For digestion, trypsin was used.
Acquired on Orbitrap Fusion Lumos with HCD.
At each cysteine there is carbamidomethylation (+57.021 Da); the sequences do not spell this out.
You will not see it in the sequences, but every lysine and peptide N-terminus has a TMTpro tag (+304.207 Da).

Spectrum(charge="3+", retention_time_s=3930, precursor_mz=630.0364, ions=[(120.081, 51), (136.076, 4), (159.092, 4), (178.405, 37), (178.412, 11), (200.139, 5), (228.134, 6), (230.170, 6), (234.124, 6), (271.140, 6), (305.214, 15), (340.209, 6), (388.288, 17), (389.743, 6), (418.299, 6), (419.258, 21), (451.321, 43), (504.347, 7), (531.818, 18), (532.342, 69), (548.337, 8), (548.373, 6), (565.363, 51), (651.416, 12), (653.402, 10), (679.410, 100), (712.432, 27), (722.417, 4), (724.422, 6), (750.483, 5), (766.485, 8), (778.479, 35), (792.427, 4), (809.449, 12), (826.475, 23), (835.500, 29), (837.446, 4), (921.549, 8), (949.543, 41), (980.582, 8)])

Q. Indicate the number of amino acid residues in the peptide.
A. The peptide is 11 residues long.

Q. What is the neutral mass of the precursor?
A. Neutral mass: 1887.087 Da; formula: (m/z − 1.00728) × 3.

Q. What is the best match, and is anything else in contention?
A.
- NLFVGNLNFNK: 0.99

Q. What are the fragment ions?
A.
m/z 451.321: y1
m/z 565.363: y2
m/z 712.432: y3
m/z 826.475: y4
m/z 419.258: b1
m/z 532.342: b2
m/z 679.410: b3
m/z 778.479: b4
m/z 835.500: b5
m/z 949.543: b6
m/z 548.337: y2-NH3
m/z 809.449: y4-NH3
m/z 504.347: a2
m/z 651.416: a3
m/z 750.483: a4
m/z 921.549: a6
m/z 200.139: int NL-CO
m/z 228.134: int NL
m/z 271.140: int VGN
m/z 120.081: Imm-F
m/z 305.214: whole tag

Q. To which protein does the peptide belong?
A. Nucleolin (NCL, P19338), residues 308 to 318.

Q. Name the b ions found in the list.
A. b1, b2, b3, b4, b5 and b6.

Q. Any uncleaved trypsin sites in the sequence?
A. It has none.

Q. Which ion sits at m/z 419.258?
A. The peak at m/z 419.258 is assigned to b1, which represents the first residue (N), charge 1+.